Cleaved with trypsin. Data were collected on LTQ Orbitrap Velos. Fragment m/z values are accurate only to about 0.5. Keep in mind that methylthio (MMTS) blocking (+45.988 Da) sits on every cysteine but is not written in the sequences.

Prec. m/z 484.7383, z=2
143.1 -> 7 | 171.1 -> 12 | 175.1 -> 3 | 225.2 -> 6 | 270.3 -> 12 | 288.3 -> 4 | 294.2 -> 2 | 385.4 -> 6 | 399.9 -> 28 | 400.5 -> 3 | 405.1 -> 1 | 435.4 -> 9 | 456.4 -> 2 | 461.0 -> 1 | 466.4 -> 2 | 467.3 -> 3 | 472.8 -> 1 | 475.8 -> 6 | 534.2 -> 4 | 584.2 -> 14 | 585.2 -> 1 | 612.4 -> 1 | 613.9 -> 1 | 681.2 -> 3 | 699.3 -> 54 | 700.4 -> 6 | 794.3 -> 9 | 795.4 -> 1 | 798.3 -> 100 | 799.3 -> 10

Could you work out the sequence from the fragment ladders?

The precursor has m/z 484.7383 and charge 2+, which gives a neutral mass of 967.462 Da.

y series read C-terminus first; origin at water plus a proton (19.018):
y1 175.1: +156.1 = R
y2 288.3: +113.2 = L/I
y3 435.4: +147.1 = F
y4 584.2: +148.8 = C(+45.99)
y5 699.3: +115.1 = D
y6 798.3: +99.0 = V
MH+ - last y ion: 170.2 = perhaps A + V, or G + L/I (order unknown)

Beginning at a proton (1.007), read the b ions from the N-terminus:
b2 171.1: +170.1 = perhaps A + V, or G + L/I (order unknown)
b? 534.2: +363.1 = an open gap
b? 794.3: +260.1 = perhaps E + M, or F + L/I, or L/I + M(+15.99), or P + Y (order unknown)
Gap from the last b ion to MH+ - H2O: 156.2 = R

So far the sequence reads (170.1 Da)VDCFLR, with masses in place of the unread parts. Each L may be isoleucine.

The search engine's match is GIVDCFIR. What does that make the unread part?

- GI: calculated 170.106, observed 170.1
Peptide mass: 967.462 Da (calculated).

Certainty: 0.99
Peak annotations:
ion	m/z
y6	798.3
y5	699.3
y6^2	399.9
y4	584.2
b2	171.1
y6 isotope	799.3
b7	794.3
y3	435.4
a2	143.1
y5 isotope	700.4
precursor-18^2	475.8
b5	534.2
y2	288.3
y1	175.1
b7 isotope	795.4
y4 isotope	585.2